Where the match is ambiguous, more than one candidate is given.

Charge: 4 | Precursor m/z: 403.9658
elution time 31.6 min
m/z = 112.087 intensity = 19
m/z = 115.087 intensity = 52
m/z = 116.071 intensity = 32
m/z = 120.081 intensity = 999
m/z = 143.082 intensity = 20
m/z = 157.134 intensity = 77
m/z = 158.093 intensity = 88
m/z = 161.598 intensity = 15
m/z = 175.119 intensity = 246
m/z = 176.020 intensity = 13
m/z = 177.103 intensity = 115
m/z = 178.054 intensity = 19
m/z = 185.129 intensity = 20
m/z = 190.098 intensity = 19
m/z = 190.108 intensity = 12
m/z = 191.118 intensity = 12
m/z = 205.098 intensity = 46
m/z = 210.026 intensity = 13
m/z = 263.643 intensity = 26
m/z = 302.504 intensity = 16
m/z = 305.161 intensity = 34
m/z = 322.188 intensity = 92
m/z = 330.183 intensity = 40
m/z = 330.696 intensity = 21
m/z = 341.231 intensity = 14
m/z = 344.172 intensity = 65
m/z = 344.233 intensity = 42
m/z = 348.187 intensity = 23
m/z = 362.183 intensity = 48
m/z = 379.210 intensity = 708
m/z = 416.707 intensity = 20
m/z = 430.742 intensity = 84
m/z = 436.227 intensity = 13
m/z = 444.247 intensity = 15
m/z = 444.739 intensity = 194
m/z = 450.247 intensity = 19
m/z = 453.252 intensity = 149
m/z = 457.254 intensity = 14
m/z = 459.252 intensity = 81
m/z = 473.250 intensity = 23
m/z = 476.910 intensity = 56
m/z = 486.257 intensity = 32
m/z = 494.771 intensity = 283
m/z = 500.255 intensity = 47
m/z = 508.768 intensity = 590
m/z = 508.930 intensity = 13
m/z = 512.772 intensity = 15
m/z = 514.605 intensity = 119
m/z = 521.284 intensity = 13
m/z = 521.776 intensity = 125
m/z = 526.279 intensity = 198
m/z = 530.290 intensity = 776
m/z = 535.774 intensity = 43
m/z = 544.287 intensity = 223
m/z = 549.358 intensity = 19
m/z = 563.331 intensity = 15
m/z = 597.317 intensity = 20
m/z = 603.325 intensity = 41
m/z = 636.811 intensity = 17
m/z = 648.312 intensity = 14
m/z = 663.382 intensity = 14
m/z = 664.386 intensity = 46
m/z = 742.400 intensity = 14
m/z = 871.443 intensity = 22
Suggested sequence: ALRFDREQAFGFR
ID confidence: near certain
Alternative assignments: none in contention
Monoisotopic mass: 1611.8270 Da
Precursor error: +4.4 ppm
Bond coverage: 10 of 12
Species: Candidatus Nitrospira
Neutral mass: 1611.834 Da
Order not shown by the fragments: F4-D5, R6-E7
Fragment annotation: 175.119: y1, 322.188: y2, 161.598: y2²⁺, 379.210: y3, 190.108: y3²⁺, 526.279: y4, 263.643: y4²⁺, 597.317: y5, 636.811: y10²⁺, 476.910: y11³⁺, 514.605: y12³⁺, 185.129: b2, 341.231: b3, 603.325: b5, 444.739: b7²⁺, 508.768: b8²⁺, 544.287: b9²⁺, 158.093: y1-NH3, 305.161: y2-NH3, 362.183: y3-NH3, 742.400: b6-NH3, 871.443: b7-NH3, 436.227: b7-NH3²⁺, 500.255: b8-NH3²⁺, 535.774: b9-NH3²⁺, 157.134: a2, 177.103: int(FG-CO), 205.098: int(FG), 112.087: R-NH3 immonium, 120.081: F immonium

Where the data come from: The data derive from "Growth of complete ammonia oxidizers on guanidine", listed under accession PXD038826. The sample under study is from Candidatus Nitrospira inopinata. The proteins underwent trypsin digestion. Note that the data were acquired on Q Exactive HF with HCD fragmentation.